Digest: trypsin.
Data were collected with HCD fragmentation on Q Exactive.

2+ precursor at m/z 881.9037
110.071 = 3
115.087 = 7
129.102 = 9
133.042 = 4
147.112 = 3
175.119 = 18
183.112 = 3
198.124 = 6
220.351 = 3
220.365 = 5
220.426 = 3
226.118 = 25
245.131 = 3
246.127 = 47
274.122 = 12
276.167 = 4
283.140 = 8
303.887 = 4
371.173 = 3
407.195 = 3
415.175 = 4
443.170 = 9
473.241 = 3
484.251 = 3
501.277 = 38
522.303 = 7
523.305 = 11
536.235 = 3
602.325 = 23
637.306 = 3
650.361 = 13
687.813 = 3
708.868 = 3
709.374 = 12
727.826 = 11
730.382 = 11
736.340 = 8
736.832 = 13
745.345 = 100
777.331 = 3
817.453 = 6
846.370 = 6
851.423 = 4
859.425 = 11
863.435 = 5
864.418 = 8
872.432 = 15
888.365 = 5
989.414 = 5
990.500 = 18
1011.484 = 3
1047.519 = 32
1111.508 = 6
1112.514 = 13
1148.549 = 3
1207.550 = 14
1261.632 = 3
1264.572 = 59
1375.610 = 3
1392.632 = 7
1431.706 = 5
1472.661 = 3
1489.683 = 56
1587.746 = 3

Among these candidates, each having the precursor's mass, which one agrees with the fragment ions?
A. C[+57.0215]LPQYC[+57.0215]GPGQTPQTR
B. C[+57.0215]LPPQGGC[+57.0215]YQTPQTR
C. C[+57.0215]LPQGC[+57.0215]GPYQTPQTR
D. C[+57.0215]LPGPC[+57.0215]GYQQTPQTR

Chosen: C (C[+57.0215]LPQGC[+57.0215]GPYQTPQTR).

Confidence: confident, 99%
Peaks accounted for:
133.042  a1
175.119  y1
198.124  int(PQ-CO)
226.118  int(PQ)
246.127  a2
274.122  b2
276.167  y2
283.140  int(PQG)
371.173  b3
443.170  int(PQGC[+57.0215])
484.251  y4-NH3
501.277  y4
602.325  y5
687.813  y12-H2O++
730.382  y6
736.340  y13-H2O++
736.832  y13-NH3++
745.345  y13++
990.500  y8
1047.519  y9
1207.550  y10
1264.572  y11
1375.610  y12-NH3
1392.632  y12
1472.661  y13-NH3
1489.683  y13